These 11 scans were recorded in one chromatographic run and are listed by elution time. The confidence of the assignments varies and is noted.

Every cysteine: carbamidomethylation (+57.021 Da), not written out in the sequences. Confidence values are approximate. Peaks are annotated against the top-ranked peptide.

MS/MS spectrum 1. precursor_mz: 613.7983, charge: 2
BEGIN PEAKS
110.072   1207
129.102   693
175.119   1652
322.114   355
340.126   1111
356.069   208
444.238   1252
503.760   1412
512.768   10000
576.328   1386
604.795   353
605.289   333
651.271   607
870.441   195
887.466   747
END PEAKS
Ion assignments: [(175.119, "y(1) +R"), (576.328, "y(5)"), (887.466, "y(8) +PVD"), (444.238, "y(8) 2+"), (512.768, "y(9) 2+ +H"), (340.126, "b(3) +SDH"), (651.271, "b(6) +PVD"), (870.441, "y(8)-NH3"), (503.760, "y(9)-H2O 2+"), (322.114, "b(3)-H2O"), (604.795, "prec-H2O 2+"), (605.289, "prec-NH3 2+"), (110.072, "Imm-H")]
Possible peptides:
#1 SDHPVDASSRR: 0.90
Order not shown by the fragments: S1-D2, P4-D6, A7-R10

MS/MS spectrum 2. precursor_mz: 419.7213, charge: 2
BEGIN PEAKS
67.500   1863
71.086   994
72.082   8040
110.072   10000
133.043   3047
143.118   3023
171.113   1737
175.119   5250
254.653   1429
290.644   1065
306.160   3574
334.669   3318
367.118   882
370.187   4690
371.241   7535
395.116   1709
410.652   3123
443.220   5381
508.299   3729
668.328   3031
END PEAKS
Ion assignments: [(175.119, "y(1) +R"), (371.241, "y(3) +PV"), (508.299, "y(4) +H"), (254.653, "y(4) 2+"), (668.328, "y(5) +C"), (334.669, "y(5) 2+"), (370.187, "y(6) 2+ +A"), (171.113, "b(2) +VA"), (143.118, "a(2)"), (72.082, "Imm-V"), (110.072, "Imm-H"), (133.043, "Imm-C(cam)")]
Possible peptides:
#1 VACHPVR: 0.99
Order not shown by the fragments: P5-V6

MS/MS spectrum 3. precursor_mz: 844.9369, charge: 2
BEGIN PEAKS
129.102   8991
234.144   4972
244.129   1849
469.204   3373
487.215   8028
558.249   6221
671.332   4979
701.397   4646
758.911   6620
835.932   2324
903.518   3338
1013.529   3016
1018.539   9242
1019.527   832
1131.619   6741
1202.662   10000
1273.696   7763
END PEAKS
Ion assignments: [(234.144, "y(2) +SK"), (903.518, "y(8)"), (1018.539, "y(9) +D"), (1131.619, "y(10) +I"), (1202.662, "y(11) +A"), (1273.696, "y(12) +A"), (701.397, "y(13) 2+ +K"), (758.911, "y(14) 2+ +D"), (487.215, "b(5)"), (558.249, "b(6) +A"), (671.332, "b(7) +I"), (129.102, "y(1)-H2O"), (469.204, "b(5)-H2O"), (835.932, "prec-H2O 2+"), (244.129, "DK internal")]
Possible peptides:
#1 GDDKAAIDAKVEELSK: 0.99
Order not shown by the fragments: G1-D2, A9-L14, S15-K16

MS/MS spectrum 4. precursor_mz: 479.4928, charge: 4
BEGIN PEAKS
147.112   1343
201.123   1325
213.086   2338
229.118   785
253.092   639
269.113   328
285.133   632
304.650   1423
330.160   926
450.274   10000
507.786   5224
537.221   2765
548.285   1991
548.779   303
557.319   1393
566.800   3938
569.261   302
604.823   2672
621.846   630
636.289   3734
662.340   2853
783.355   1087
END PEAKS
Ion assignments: [(147.112, "y(1) +K"), (566.800, "y(9) 2+"), (285.133, "b(2) +FH"), (537.221, "b(4) +HD"), (269.113, "b(4) 2+"), (636.289, "b(5) +V"), (783.355, "b(6) +F")]
Possible peptides:
#1 FHHDVFPDQQELFKK: 0.90
Order not shown by the fragments: F1-H2, H3-D4, P7-K14

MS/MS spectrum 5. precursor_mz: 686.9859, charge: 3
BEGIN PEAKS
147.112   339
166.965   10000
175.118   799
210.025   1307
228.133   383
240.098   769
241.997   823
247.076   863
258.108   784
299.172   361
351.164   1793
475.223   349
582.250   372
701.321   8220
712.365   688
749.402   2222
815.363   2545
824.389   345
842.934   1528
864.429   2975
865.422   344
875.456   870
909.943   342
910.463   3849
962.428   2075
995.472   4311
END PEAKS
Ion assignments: [(175.118, "y(1) +R"), (475.223, "y(4) +NGE"), (701.321, "y(6) +PE"), (351.164, "y(6) 2+"), (815.363, "y(7) +N"), (962.428, "y(8) +F"), (299.172, "b(3) +QGL"), (712.365, "b(7)"), (582.250, "b(6)-NH3")]
Possible peptides:
#1 QGLQDGLQEQFNPENGER: 0.90
Order not shown by the fragments: Q1-L3, Q4-L7, Q8-Q10, P13-E14, N15-E17

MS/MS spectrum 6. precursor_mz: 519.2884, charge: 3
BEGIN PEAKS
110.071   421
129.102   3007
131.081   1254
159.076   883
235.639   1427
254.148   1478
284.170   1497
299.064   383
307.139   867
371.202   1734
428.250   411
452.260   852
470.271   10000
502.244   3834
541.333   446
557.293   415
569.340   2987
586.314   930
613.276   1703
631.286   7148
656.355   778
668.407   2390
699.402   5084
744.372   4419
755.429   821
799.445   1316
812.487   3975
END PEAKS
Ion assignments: [(284.170, "y(2) +HK"), (371.202, "y(3) +S"), (502.244, "y(4) +M"), (631.286, "y(5) +E"), (744.372, "y(6) +L"), (586.314, "y(10) 2+"), (159.076, "b(2) +GT"), (699.402, "b(7)"), (812.487, "b(8) +L"), (129.102, "y(1)-H2O"), (613.276, "y(5)-H2O"), (307.139, "y(5)-H2O 2+"), (254.148, "b(3)-H2O"), (131.081, "a(2)"), (110.071, "Imm-H")]
Possible peptides:
#1 GTLLKDALLEMSHK: 0.99
Order not shown by the fragments: G1-T2, K5-A7, H13-K14
Probable co-eluting peptide: VAGVTEVVMVVPTPR (3+), giving b(5) 428.250, y(4) 470.271, b(6) 557.293, y(5) 569.340, y(6) 668.407, b(8) 755.429, y(7) 799.445

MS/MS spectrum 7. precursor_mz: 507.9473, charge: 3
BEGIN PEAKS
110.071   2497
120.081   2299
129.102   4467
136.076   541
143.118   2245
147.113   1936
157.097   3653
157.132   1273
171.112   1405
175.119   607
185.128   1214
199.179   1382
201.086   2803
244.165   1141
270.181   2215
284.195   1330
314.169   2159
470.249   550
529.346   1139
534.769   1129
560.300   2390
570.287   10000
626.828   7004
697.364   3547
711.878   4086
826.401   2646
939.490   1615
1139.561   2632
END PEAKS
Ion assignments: [(147.113, "y(1) +K"), (560.300, "y(5)"), (697.364, "y(6) +H"), (826.401, "y(7) +E"), (939.490, "y(8) +I"), (470.249, "y(8) 2+"), (534.769, "y(9) 2+ +E"), (1139.561, "y(10) +A"), (570.287, "y(10) 2+"), (626.828, "y(11) 2+ +L"), (711.878, "y(13) 2+ +GL"), (157.097, "b(2) +VG"), (270.181, "b(3) +L"), (129.102, "a(2)"), (143.118, "GL-CO internal"), (157.132, "LA-CO internal"), (171.112, "GL internal"), (185.128, "LA internal"), (201.086, "AE internal"), (284.195, "GLL internal"), (314.169, "LAE internal"), (110.071, "Imm-H")]
Possible peptides:
#1 VGLLAEIEHGVQEK: 0.99
Order not shown by the fragments: G10-E13

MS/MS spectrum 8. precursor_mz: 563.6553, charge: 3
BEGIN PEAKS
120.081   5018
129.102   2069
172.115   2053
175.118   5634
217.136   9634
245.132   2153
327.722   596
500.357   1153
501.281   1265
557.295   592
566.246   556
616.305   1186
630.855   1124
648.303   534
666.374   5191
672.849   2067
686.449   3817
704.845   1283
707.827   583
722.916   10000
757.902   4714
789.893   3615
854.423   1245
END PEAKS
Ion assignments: [(175.118, "y(1) +R"), (327.722, "y(5) 2+"), (630.855, "y(10) 2+"), (666.374, "y(11) 2+ +A"), (722.916, "y(12) 2+ +I"), (245.132, "b(2) +MI"), (217.136, "a(2)")]
Possible peptides:
#1 MIIASQYLDLPLRR: 0.90
Order not shown by the fragments: M1-I2, S5-D9, L10-R13

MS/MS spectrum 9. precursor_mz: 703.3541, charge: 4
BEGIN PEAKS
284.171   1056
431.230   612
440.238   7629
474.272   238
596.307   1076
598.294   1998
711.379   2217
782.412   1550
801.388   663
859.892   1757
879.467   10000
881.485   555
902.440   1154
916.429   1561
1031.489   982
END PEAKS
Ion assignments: [(284.171, "y(2) +HK"), (598.294, "y(5) +AQD"), (711.379, "y(6) +I"), (782.412, "y(7) +A"), (879.467, "y(8) +P"), (440.238, "y(8) 2+"), (1031.489, "b(8)"), (859.892, "b(14) 2+"), (916.429, "b(15) 2+ +L"), (431.230, "y(8)-H2O 2+"), (596.307, "PAIAQD internal")]
Possible peptides:
#1 MKDWLDEIKWNSDGLVPAIAQDHK picked at isotope +1: 0.55
#2 MKDWLDEIKWDSNGLVPAIAQDHK picked at isotope +1: 0.30

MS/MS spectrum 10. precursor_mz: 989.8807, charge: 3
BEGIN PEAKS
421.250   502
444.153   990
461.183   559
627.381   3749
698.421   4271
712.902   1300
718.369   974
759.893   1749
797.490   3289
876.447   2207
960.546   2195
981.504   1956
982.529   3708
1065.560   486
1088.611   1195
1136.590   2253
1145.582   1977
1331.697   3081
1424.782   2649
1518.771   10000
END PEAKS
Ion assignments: [(627.381, "y(5)"), (698.421, "y(6) +A"), (797.490, "y(7) +V"), (960.546, "y(8) +Y"), (1088.611, "y(9) +Q"), (1331.697, "y(11) +NE"), (1424.782, "b(13)"), (712.902, "b(13) 2+")]
Possible peptides:
#1 AILSAPQRPDYLVLVNEQYVAPEILR: 0.90
Order not shown by the fragments: A1-V13, L14-V15, N16-E17, P22-R26

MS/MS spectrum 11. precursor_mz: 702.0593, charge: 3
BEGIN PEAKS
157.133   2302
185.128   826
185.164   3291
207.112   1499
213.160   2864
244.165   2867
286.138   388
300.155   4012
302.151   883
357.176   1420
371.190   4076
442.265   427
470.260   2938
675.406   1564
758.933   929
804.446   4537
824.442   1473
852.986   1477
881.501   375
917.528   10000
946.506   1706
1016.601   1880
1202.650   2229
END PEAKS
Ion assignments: [(244.165, "y(2) +PK"), (758.933, "y(14) 2+"), (824.442, "y(15) 2+ +M"), (946.506, "y(17) 2+ +ML"), (213.160, "b(2) +LV"), (185.164, "a(2)")]
Possible peptides:
#1 LVMLMTGAQSIREVIAFPK: 0.60

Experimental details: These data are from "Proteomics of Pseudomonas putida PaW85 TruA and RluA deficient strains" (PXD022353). The sample comes from Pseudomonas putida KT2440. Sample details: strain: PaW85 (KT2440 isogenic); material: whole cells; genotype: wild type; medium: M9 glucose + casamino acids; time: mid-log phase. Digestion enzyme: trypsin. Note that the instrument was LTQ Orbitrap XL.